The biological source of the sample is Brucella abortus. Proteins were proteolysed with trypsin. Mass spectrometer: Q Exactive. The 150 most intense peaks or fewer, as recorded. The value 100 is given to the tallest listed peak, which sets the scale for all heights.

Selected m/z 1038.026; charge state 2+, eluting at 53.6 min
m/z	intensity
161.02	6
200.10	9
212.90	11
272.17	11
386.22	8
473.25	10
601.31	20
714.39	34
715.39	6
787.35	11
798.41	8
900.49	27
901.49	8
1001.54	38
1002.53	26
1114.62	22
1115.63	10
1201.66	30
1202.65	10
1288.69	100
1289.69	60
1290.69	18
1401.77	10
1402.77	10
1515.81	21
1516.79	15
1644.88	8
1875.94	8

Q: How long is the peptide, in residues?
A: Residues: 20.

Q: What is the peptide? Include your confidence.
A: AQGSSENISSLTSVIQSNPR
Posterior probability: 0.99

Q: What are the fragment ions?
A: 272.17 = y2; 386.22 = y3; 473.25 = y4; 601.31 = y5; 714.39 = y6; 900.49 = y8; 1001.54 = y9; 1114.62 = y10; 1201.66 = y11; 1288.69 = y12; 1401.77 = y13; 1515.81 = y14; 1644.88 = y15; 1875.94 = y18; 200.10 = b2; 787.35 = b8; 1115.63 = y10 iso1; 1202.65 = y11 iso1; 1289.69 = y12 iso1; 1290.69 = y12 iso2; 1402.77 = y13 iso1

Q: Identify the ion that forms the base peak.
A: The signal at m/z 1288.69 corresponds to y12, namely the last 12 residues (SSLTSVIQSNPR), charge 1+.

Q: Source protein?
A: TPR domain protein (BruAb2_0269, Q579I1), residues 59 to 78.

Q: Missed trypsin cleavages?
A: Zero missed sites.